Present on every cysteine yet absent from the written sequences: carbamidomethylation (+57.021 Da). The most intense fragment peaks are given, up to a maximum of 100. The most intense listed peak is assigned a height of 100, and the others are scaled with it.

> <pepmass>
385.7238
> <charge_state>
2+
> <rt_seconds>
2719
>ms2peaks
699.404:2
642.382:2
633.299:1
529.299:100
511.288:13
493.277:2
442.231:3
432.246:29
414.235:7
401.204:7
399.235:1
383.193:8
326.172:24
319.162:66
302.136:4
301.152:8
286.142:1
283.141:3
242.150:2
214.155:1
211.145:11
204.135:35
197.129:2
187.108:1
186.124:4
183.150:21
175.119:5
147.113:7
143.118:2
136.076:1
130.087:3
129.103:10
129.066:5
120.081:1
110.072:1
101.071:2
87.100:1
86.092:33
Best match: AGIPLN[Deamidated]GK (confidence 99%)
Mods: deamidation on N6
Molecular formula: C34H59N9O11
Share of listed intensity explained: 82%
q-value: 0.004
Source protein: Glyceraldehyde-3-phosphate dehydrogenase (g.26756, A0A1B6H4I5)
Position in protein: 281-288
Observed mass: 769.433 Da
Fragment assignments: a2+ 101.071, b2+ 129.066, y1-H2O+ 129.103, y1-NH3+ 130.087, y1+ 147.113, int(IP-CO) 183.150, y2-H2O+ 186.124, y2-NH3+ 187.108, y2+ 204.135, int(IP) 211.145, a3+ 214.155, b3+ 242.150, int(LN[Deamidated]G) 286.142, y3-H2O+ 301.152, y3-NH3+ 302.136, y3+ 319.162, int(PLN[Deamidated]) 326.172, int(PLN[Deamidated]G) 383.193, y4-H2O+ 414.235, y4+ 432.246, y5+ 529.299, y6+ 642.382, y7+ 699.404

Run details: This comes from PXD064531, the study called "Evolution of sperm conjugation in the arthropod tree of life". The study traces how sperm conjugation evolved across arthropods and uses comparative proteomics of spermatostyles (sperm conjugate structures) from true bugs to test for molecular convergence with beetles. Spermatostyles pooled from several males were prepared in two replicate samples per species, each split into four gel slices. Digestion of the proteins employed trypsin. Tandem mass spectra were obtained on Orbitrap Fusion Lumos.